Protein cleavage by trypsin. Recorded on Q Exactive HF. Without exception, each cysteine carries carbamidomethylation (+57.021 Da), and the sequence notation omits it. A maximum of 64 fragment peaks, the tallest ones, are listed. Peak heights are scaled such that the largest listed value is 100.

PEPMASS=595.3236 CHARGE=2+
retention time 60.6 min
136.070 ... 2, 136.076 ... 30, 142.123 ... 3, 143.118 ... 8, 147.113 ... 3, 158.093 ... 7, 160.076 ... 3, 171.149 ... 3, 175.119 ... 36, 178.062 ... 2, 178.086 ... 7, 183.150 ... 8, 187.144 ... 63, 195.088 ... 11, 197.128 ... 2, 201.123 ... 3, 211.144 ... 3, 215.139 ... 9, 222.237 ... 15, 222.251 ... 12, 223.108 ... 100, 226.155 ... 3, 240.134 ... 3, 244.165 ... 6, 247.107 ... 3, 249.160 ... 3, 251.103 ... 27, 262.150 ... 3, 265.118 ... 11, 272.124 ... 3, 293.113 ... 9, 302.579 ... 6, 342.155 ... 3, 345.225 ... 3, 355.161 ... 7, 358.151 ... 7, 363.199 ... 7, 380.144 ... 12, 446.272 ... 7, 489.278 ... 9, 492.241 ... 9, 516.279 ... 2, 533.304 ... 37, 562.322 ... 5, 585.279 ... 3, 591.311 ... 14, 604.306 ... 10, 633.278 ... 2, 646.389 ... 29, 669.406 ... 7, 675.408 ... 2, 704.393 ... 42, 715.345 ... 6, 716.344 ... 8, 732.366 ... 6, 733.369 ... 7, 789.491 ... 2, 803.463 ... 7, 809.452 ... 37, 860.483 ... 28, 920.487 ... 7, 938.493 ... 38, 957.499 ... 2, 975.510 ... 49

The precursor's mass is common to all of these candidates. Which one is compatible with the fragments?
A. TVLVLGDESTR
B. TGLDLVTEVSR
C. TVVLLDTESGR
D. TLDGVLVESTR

Answer: D, TLDGVLVESTR. For the b and y ions, the match counts are 4 for A, 4 for B, 2 for C and 9 for D.

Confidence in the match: 0.99
Peak identities:
  175.119 y1
  363.199 y3
  492.241 y4
  591.311 y5
  704.393 y6
  803.463 y7
  860.483 y8
  975.510 y9
  215.139 b2
  158.093 y1-NH3
  957.499 y9-H2O
  197.128 b2-H2O
  187.144 a2
  272.124 int(DGV)